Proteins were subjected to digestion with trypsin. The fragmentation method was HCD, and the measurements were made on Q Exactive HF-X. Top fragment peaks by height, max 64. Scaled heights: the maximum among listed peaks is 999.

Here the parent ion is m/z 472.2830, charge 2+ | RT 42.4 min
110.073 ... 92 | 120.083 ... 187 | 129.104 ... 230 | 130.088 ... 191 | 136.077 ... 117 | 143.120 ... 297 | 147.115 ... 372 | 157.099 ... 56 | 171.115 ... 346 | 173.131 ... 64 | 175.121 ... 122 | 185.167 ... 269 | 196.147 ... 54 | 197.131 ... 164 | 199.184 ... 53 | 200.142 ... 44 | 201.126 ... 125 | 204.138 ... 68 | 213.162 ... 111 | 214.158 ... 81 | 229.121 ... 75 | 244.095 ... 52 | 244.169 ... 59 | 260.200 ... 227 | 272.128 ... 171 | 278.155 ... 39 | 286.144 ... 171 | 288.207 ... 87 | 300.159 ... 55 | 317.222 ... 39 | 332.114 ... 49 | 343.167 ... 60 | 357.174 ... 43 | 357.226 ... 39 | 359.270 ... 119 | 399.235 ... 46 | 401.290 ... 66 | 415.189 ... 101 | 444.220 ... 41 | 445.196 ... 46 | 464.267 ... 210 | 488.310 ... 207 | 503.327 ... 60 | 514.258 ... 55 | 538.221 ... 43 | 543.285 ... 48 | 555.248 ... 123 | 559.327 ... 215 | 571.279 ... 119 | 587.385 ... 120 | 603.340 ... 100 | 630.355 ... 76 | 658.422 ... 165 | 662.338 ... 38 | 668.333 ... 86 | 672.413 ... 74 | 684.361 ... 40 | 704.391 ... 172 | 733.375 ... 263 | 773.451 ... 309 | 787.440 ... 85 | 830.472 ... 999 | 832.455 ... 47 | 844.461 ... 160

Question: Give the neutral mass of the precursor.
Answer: 942.551 Da, obtained as 2 × (m/z − 1.00728).

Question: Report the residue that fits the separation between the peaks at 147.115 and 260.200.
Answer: Here the gap is 113.085, a match for leucine or isoleucine (L/I) with its residue mass of 113.084.

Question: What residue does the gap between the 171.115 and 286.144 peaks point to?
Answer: The difference is 115.029, which corresponds to aspartate (D), residue mass 115.027.

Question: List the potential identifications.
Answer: IGDAVEVLK
Certainty: 99%

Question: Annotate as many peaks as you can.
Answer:
y1-H2O: 129.104
y1-NH3: 130.088
a2: 143.120
y1: 147.115
b2: 171.115
internal VL-CO: 185.167
internal VE-CO: 201.126
internal VL: 213.162
internal VE: 229.121
internal GDA: 244.095
y2: 260.200
b3: 286.144
internal AVE: 300.159
internal GDAV: 343.167
y3: 359.270
internal DAVE: 415.189
y4: 488.310
y5: 587.385
y6: 658.422
b7: 684.361
y7: 773.451
y8: 830.472

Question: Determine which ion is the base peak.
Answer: The ion y8 accounts for m/z 830.472: the last 8 residues (GDAVEVLK), charge 1+.

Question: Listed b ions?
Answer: b2, b3 and b7.

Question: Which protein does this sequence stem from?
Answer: Large ribosomal subunit assembly factor BipA (typA, A0AB35FWT7, Leuconostoc gelidum), residues 237 to 245; it is shared, with other genes numbering 1.